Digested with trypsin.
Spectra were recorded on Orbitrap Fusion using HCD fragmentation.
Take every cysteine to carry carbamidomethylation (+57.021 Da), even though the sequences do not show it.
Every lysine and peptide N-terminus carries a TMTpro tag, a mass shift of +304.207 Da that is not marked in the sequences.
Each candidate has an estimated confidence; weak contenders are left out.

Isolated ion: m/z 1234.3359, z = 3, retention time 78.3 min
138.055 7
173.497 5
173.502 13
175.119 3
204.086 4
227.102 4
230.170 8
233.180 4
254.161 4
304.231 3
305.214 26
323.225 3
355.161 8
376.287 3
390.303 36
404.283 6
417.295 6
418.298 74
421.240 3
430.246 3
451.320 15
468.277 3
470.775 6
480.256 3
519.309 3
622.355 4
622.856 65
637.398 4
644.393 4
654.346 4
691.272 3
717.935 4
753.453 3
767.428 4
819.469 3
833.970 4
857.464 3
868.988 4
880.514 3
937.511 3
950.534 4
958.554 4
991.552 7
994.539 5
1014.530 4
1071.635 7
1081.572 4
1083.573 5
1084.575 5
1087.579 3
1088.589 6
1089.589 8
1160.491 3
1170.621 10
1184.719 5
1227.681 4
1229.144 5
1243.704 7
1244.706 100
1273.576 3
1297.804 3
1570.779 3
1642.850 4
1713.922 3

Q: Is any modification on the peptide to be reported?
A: Negative.

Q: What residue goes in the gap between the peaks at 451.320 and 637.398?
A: Gap 186.078: tryptophan (W), residue mass 186.079.

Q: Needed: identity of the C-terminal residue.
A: K, lysine.

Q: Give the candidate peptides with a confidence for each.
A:
  IPEQSVLLLHACAHNPTGVDPRPEQWK: 99%

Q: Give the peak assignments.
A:
227.102  int(PE)
254.161  int(PR)
305.214  intact tag
355.161  int(PEQ)
390.303  a1
418.298  b1
451.320  y1
480.256  int(PRPE)
622.856  y7^2
637.398  y2
644.393  b3
654.346  int(PEQSVL)
717.935  b10^2
753.453  b11^2
857.464  y12^2
868.988  b13^2
937.511  b14^2
958.554  b6
991.552  y5
994.539  b15^2
1071.635  b7
1084.575  b17-H2O^2
1184.719  b8
1227.681  y7-NH3
1229.144  b20^2
1244.706  y7
1297.804  b9
1713.922  y12

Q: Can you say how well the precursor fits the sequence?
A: The theoretical m/z is 1234.3341, which gives an error of +1.5 ppm.

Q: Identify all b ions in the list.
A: b1, b3, b6, b7, b8, b9, b10, b11, b13, b14, b15 and b20.

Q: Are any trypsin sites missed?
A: No missed cleavages.

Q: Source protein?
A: Aspartate aminotransferase, mitochondrial (Got2, P00507), residues 201 to 227.